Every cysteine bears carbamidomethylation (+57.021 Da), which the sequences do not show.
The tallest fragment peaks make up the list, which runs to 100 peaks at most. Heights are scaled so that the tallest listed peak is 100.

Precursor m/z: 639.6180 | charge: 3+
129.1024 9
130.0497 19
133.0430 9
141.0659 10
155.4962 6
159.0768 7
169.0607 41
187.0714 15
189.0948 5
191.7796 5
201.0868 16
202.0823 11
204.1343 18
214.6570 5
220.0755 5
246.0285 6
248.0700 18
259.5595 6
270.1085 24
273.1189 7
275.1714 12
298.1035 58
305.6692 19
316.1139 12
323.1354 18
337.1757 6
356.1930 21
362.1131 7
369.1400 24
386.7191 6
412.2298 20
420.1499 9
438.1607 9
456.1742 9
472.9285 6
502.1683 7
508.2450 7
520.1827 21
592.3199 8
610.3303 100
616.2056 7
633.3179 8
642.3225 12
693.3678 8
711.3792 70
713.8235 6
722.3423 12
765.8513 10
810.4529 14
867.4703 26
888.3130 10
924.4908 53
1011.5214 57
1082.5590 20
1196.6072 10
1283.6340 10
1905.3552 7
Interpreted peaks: {"204.1343": "y2 +GK", "275.1714": "y3 +A", "412.2298": "y4 +H", "610.3303": "y6 +PT", "305.6692": "y6++", "711.3792": "y7 +T", "356.1930": "y7++", "810.4529": "y8 +V", "867.4703": "y9 +G", "924.4908": "y10 +G", "1011.5214": "y11 +S", "1082.5590": "y12 +A", "1196.6072": "y13 +N", "1283.6340": "y14 +S", "642.3225": "y14++", "722.3423": "y15++ +C", "765.8513": "y16++ +S", "187.0714": "b2 +EG", "316.1139": "b3 +E", "129.1024": "y1-H2O", "592.3199": "y6-H2O", "693.3678": "y7-H2O", "633.3179": "y14-H2O++", "713.8235": "y15-NH3++", "169.0607": "b2-H2O", "298.1035": "b3-H2O", "369.1400": "b4-H2O", "456.1742": "b5-H2O", "616.2056": "b6-H2O", "888.3130": "b9-H2O", "159.0768": "a2", "201.0868": "int(EA)", "202.0823": "int(SN)", "220.0755": "int(SC-CO)", "248.0700": "int(SC)", "273.1189": "int(SNA)", "362.1131": "int(CSN)", "133.0430": "immonium C(cam)"}
Rank 1: EGEASCSNASGGVTPTHAGK (0.99)
Modified residues: only the fixed ones
Elemental formula: C75H121N25O32S
Calculated monoisotopic mass: 1915.8330 Da
Matched intensity: 81%
Precursor neutral mass: 1915.832 Da
Order taken from the database: E1-G2, P15-T16, G19-K20

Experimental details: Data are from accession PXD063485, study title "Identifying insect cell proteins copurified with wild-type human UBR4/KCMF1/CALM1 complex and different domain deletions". The sample originates from Trichoplusia ni. Conditions of this sample: strain: High Five cells; material: purified recombinant human UBR4/KCMF1/CALM1 complex with copurified insect proteins; extract: HisTrap affinity and size-exclusion purification. The digestion used trypsin. MS instrument: Orbitrap Exploris 480 | fragmentation: HCD.